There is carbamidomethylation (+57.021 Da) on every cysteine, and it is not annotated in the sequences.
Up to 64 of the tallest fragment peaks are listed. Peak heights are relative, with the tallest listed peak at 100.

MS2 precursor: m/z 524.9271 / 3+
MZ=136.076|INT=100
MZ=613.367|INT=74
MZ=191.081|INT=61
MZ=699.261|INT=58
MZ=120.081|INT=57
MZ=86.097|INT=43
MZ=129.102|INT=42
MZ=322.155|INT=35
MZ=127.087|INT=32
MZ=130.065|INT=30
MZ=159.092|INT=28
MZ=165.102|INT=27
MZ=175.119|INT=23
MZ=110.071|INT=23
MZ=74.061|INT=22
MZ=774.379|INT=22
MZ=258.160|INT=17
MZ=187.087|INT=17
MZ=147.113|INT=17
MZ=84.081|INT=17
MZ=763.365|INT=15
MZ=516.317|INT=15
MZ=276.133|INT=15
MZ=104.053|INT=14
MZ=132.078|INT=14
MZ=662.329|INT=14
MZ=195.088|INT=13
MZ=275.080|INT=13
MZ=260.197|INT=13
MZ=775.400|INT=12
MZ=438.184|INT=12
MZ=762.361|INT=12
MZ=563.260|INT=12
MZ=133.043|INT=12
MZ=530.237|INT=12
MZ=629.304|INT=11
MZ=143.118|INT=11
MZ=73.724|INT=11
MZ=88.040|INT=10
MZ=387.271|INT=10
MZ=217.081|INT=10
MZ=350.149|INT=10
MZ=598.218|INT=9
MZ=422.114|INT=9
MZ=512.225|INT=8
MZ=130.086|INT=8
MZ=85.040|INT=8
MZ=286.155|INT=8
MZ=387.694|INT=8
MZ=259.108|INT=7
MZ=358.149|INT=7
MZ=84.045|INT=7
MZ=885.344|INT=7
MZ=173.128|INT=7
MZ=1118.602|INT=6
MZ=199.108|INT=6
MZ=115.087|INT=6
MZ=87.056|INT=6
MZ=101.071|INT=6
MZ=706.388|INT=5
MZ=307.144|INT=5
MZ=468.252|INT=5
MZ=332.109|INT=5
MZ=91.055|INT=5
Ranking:
1) GHYTAVTDDPEVIR, 99%
Theoretical neutral mass: 1571.7580 Da
Matched intensity: 33%
Bonds covered: 8 of 13
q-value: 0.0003
Measured neutral mass: 1571.759 Da
Marked peaks: [(175.119, "y1"), (387.271, "y3"), (516.317, "y4"), (613.367, "y5"), (195.088, "b2"), (358.149, "b3"), (530.237, "b5"), (629.304, "b6"), (512.225, "b5-H2O"), (332.109, "internal TDD"), (74.061, "imm(T)"), (84.045, "imm(E-H2O)"), (86.097, "imm(L/I)"), (88.040, "imm(D)"), (110.071, "imm(H)"), (136.076, "imm(Y)")]

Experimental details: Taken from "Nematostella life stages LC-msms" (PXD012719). Origin (species): Nematostella vectensis. The digestion used trypsin. For these measurements the instrument was Q Exactive. Fragments with a clear isotope pattern were recalculated as singly charged ions.